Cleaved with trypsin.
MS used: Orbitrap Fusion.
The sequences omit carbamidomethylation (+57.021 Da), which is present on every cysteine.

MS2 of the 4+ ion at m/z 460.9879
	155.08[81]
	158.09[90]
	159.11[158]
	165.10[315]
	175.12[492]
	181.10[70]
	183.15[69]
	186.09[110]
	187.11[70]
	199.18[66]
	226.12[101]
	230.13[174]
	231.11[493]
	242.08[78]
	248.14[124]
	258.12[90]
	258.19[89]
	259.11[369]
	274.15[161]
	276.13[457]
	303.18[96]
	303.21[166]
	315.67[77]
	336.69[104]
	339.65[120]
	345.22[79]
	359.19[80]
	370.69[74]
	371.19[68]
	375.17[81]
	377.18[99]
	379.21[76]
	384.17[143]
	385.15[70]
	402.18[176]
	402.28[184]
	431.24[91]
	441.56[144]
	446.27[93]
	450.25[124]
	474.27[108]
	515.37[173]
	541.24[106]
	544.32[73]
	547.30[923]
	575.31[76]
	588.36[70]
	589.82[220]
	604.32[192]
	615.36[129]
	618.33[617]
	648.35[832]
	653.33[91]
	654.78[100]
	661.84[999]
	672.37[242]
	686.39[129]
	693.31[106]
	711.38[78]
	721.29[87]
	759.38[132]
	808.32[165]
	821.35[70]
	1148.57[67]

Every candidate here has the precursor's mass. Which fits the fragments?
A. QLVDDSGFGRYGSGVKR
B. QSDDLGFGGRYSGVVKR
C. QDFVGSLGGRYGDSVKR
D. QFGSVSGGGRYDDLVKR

Candidate D.

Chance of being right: 99%
Annotation:
y_1-NH3: 158.09
int SV-CO: 159.11
y_1: 175.12
int SV: 187.11
a_2: 248.14
b_2-H2O: 258.12
y_4^2: 258.19
b_2-NH3: 259.11
b_2: 276.13
y_2: 303.21
b_4-H2O: 402.18
y_3: 402.28
y_12^3: 441.56
y_4: 515.37
y_10^2: 589.82
y_11^2: 618.33
y_12-NH3^2: 653.33
b_13-H2O^2: 654.78
y_12^2: 661.84
y_13^2: 711.38